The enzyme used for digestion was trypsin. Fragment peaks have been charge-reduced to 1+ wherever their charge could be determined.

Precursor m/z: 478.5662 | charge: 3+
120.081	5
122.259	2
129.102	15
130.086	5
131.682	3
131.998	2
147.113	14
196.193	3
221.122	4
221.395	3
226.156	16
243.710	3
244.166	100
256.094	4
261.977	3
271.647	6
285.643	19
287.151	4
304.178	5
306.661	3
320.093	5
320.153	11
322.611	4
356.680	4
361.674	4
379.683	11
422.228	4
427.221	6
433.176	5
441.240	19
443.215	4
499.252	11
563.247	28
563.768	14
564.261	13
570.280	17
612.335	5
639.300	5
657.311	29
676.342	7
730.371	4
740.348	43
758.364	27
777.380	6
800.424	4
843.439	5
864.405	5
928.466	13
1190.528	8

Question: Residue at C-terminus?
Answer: Lysine (K)

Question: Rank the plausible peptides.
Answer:
1. FRHESTLGM(+15.99)DPK (0.99)

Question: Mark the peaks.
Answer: 244.166: y_2, 740.348: b_6-H2O, 657.311: b_5, 563.247: y_5, 758.364: b_6, 441.240: b_3, 285.643: b_4++, 570.280: b_4, 226.156: y_2-H2O, 129.102: y_1-H2O, 147.113: y_1, 928.466: b_8, 499.252: y_5-CH4SO, 320.153: b_5-H2O++, 379.683: b_6++, 1190.528: b_10, 676.342: y_6, 777.380: y_7, 427.221: b_7-H2O++, 612.335: y_6-CH4SO, 120.081: immonium F, 304.178: b_2, 320.093: int GM(+15.99)D, 864.405: y_8, 433.176: int LGM(+15.99)D, 130.086: y_1-NH3, 639.300: b_5-H2O, 287.151: b_2-NH3, 221.122: b_3++

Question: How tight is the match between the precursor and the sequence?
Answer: Referenced to the computed m/z of 478.5662, the error is -0.1 ppm.